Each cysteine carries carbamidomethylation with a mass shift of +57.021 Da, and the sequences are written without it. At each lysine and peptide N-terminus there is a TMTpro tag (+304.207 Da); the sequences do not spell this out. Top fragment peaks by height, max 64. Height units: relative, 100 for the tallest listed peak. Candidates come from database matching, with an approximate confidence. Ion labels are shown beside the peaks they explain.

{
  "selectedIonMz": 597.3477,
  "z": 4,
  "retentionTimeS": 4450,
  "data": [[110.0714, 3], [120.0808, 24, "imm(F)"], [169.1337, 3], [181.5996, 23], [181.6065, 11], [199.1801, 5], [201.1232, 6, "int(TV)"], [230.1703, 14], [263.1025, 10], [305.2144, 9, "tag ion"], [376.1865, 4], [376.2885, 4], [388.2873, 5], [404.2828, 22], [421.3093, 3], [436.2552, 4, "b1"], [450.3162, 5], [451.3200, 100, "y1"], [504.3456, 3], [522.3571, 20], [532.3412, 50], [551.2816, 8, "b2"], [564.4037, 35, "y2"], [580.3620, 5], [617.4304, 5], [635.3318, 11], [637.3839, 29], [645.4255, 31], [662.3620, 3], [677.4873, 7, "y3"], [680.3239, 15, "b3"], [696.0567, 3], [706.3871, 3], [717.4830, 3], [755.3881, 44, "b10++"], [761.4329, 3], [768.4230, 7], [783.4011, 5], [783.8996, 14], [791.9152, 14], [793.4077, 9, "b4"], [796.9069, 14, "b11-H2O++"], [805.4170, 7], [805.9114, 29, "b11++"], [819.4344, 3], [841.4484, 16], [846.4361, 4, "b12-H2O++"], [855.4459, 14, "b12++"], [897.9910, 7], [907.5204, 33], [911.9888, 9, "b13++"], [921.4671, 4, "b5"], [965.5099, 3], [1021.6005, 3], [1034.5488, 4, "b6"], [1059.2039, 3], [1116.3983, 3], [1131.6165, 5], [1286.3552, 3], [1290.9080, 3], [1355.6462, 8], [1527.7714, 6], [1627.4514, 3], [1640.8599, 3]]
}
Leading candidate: MDELQLFRGDTVLLK 99%
PTMs: only the fixed ones
Formula: C95[13C]14H182N22[15N]4O30S
Monoisotopic mass: 2385.3587 Da
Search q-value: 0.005
Taxon: Mus musculus
Order not fixed by the main ion series: F7-D10

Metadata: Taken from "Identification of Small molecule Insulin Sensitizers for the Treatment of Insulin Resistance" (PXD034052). Sample: Mus musculus. The sample: multiplex: pooled TMTpro-16plex channels of mixed experimental conditions. Proteolysis: trypsin. MS/MS on Orbitrap Eclipse, fragmentation by HCD.